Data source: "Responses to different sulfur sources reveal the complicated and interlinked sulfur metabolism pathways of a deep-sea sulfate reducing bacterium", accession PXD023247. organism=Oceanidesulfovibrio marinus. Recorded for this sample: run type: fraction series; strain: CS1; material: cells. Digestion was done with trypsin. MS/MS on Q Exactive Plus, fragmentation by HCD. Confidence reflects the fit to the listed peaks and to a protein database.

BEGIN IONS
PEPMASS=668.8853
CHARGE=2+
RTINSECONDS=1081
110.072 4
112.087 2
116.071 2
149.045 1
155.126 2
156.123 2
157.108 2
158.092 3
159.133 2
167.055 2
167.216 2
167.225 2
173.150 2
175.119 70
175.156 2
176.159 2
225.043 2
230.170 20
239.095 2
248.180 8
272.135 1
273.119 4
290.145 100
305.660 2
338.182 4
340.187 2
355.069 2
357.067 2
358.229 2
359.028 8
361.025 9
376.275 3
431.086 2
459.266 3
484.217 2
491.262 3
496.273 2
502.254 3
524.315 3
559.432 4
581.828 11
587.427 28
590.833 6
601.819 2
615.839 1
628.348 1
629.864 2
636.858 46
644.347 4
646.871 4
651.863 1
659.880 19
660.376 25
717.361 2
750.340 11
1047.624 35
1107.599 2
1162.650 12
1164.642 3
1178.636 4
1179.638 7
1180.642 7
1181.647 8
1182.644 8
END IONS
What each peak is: {"y1": 175.119, "y2": 290.145, "y6": 750.340, "b1": 587.427, "b5": 1047.624, "b5²⁺": 524.315, "b6": 1162.650, "b6²⁺": 581.828, "y1-H2O": 157.108, "y1-NH3": 158.092, "y2-H2O": 272.135, "y2-NH3": 273.119, "a1": 559.432, "precursor-H2O²⁺": 659.880, "precursor-NH3²⁺": 660.376, "imm(R-NH3)": 112.087, "cleaved tag": 230.170}
Leading candidate: (+229.16)-K(+229.16)PFTDDR
Posterior probability: 45%
Runners-up: n/a
Measured neutral mass: 1335.756 Da